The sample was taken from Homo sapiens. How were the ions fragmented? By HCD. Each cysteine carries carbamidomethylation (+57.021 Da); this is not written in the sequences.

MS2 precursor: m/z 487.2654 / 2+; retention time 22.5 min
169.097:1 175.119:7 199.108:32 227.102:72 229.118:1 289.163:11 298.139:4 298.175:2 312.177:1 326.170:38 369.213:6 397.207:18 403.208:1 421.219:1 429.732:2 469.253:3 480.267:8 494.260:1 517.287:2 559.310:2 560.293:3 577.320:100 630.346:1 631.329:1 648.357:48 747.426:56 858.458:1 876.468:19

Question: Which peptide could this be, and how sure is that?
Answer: PEVAPPAHR
Probability: 99%

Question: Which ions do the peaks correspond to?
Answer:
169.097: AP internal
175.119: y1
199.108: a2
227.102: b2
229.118: EV internal
289.163: y5++
298.175: a3
312.177: y2
326.170: b3
369.213: a4
397.207: b4
403.208: PPAH internal
429.732: y8-H2O++
480.267: y4
494.260: b5
560.293: y5-NH3
577.320: y5
631.329: y6-NH3
648.357: y6
747.426: y7
858.458: y8-H2O
876.468: y8